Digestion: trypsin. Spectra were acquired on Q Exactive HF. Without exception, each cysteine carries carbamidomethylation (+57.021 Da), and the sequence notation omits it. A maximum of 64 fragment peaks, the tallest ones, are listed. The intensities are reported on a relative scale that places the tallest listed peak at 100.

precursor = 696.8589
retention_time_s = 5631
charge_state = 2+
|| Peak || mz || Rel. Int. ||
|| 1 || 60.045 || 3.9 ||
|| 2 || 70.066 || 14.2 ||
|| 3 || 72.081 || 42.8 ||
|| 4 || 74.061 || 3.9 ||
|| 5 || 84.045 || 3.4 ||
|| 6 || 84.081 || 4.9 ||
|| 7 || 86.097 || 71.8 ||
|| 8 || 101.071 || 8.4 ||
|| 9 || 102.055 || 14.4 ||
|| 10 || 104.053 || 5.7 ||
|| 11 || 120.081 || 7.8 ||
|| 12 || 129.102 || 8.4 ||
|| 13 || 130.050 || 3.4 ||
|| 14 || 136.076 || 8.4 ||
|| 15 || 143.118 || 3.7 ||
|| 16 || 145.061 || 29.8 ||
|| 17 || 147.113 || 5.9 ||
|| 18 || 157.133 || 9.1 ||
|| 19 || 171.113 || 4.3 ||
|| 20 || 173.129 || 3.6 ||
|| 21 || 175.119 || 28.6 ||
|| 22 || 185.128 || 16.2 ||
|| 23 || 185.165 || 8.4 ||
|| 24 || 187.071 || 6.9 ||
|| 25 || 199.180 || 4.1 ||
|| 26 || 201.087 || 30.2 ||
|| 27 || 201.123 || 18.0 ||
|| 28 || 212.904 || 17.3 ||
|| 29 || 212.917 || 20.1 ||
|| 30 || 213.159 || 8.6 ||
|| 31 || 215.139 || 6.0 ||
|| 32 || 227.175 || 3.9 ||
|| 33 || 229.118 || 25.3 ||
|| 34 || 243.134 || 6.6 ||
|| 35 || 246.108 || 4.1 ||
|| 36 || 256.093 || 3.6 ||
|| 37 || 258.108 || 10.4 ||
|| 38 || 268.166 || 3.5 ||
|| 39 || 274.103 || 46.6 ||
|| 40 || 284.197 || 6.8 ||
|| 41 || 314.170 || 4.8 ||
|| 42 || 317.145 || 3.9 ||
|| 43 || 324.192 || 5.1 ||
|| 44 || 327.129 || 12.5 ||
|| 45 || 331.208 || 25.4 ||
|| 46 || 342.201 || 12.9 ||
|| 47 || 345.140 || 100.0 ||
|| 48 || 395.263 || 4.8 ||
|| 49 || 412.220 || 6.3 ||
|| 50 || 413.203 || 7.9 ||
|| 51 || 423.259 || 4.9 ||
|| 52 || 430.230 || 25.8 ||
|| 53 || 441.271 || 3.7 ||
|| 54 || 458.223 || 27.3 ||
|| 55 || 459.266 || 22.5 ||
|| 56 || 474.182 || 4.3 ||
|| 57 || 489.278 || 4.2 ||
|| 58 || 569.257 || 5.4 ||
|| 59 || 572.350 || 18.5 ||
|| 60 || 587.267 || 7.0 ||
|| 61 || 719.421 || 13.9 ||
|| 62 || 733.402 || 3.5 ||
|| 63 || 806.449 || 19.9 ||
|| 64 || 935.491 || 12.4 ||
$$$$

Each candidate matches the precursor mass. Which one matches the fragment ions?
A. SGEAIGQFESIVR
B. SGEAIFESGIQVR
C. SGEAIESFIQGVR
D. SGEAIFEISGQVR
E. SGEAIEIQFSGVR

Answer: C
Matching b and y ions: 6 for A, 7 for B, 12 for C, 7 for D and 9 for E.

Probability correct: 0.99
Ion assignments:
60.045 a1
72.081 V immonium
84.045 E-H2O immonium
86.097 L/I immonium
101.071 Q immonium
102.055 E immonium
120.081 F immonium
145.061 b2
157.133 AI-CO internal
175.119 y1
185.128 AI internal
187.071 GE internal
201.087 EA internal
215.139 IE-CO internal
243.134 IE internal
246.108 a3
256.093 b3-H2O
258.108 GEA internal
274.103 b3
314.170 EAI internal
317.145 a4
327.129 b4-H2O
331.208 y3
345.140 b4
430.230 a5
458.223 b5
459.266 y4
569.257 b6-H2O
572.350 y5
587.267 b6
719.421 y6
806.449 y7
935.491 y8